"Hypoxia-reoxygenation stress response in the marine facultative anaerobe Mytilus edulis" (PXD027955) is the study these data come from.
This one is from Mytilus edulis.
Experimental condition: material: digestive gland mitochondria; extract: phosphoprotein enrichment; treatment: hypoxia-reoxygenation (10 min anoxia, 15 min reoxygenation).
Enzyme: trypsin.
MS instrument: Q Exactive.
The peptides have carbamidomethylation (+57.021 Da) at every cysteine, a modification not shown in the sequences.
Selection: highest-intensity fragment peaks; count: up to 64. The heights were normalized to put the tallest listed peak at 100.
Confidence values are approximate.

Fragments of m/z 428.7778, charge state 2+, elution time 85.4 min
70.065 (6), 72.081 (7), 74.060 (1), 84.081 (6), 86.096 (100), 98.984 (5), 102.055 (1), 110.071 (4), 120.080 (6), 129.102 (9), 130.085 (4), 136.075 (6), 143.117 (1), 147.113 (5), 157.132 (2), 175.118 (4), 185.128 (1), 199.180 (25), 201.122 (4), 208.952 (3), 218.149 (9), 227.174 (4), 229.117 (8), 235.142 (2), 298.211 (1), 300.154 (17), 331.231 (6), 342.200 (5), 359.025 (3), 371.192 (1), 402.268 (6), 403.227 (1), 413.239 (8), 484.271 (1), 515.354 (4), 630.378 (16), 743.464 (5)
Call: LLDLALAK
Assignment confidence: firm, 99%
Modified residues: none
Precursor error: -2.2 ppm
Bond coverage: 7 of 7
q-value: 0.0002
Protein: TDRD1_4_6_7 (MEDL_51101, A0A8S3TYJ0)
Location: 450-457
Observed mass: 855.541 Da
Stretches of unproven order: none
Peak annotations: y1 +K = 147.113, y2 +A = 218.149, y3 +L = 331.231, y4 +A = 402.268, y5 +L = 515.354, y6 +D = 630.378, y7 +L = 743.464, b2 +LL = 227.174, b3 +D = 342.200, y1-H2O = 129.102, y1-NH3 = 130.085, y2-NH3 = 201.122, a2 = 199.180, int LA-CO = 157.132, int LA = 185.128, int LD = 229.117, int LAL = 298.211, int DLA = 300.154, int LDLA = 413.239, K-NH3 immonium = 84.081, L/I immonium = 86.096